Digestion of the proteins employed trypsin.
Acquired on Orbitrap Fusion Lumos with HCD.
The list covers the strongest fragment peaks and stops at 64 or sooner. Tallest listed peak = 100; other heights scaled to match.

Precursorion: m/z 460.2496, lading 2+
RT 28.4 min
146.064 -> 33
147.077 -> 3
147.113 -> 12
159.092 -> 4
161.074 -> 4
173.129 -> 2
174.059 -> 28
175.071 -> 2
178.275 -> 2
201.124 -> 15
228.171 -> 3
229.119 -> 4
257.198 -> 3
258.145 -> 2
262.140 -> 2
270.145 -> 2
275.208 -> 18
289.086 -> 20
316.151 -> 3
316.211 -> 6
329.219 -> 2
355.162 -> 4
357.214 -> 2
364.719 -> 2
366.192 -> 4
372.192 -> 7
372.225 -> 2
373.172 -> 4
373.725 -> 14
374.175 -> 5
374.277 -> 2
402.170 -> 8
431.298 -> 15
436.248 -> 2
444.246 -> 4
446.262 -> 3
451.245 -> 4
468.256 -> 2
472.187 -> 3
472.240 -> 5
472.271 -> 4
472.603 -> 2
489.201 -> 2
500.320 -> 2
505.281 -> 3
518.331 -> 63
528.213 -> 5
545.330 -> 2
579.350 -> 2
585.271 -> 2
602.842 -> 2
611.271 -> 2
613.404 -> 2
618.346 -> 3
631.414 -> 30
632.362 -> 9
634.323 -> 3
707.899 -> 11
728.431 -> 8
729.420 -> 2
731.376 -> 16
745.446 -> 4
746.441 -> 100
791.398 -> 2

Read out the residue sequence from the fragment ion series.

Neutral mass 918.485 Da (precursor m/z 460.2496, 2+).

Starting from water plus a proton (19.018), the y series reads from the C-terminus:
y1 147.113: +128.095 = K
y2 275.208: +128.095 = K
y3 374.277: +99.069 = V
y4 431.298: +57.021 = G
y5 518.331: +87.033 = S
y6 631.414: +113.083 = L/I
y7 746.441: +115.027 = D
Interval from the last y ion to the full peptide (MH+): 173.05 = M with the terminal +42.01

Here is the b series, read from the N-terminus and starting from a proton (1.007):
b1 174.059: +173.052 = M with the terminal +42.01
b2 289.086: +115.027 = D
b3 402.170: +113.084 = L/I
b4 489.201: +87.031 = S

This spectrum was matched to [Acetyl]-MDLSGVKK, which has a computed mass of 918.484 Da. Caveat: nothing in these steps tells L from I.

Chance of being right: 99%
Labelled peaks:
147.113 y1
275.208 y2
374.277 y3
431.298 y4
518.331 y5
631.414 y6
316.211 y6(2+)
746.441 y7
373.725 y7(2+)
174.059 b1
289.086 b2
402.170 b3
489.201 b4
257.198 y2-H2O
500.320 y5-H2O
613.404 y6-H2O
728.431 y7-H2O
729.420 y7-NH3
364.719 y7-H2O(2+)
528.213 b5-H2O
146.064 a1
374.175 a3
451.245 precursor-H2O(2+)
173.129 internal LS-CO
201.124 internal LS
228.171 internal VK
229.119 internal DL
258.145 internal LSG
316.151 internal DLS
357.214 internal LSGV
372.225 internal SGVK
373.172 internal DLSG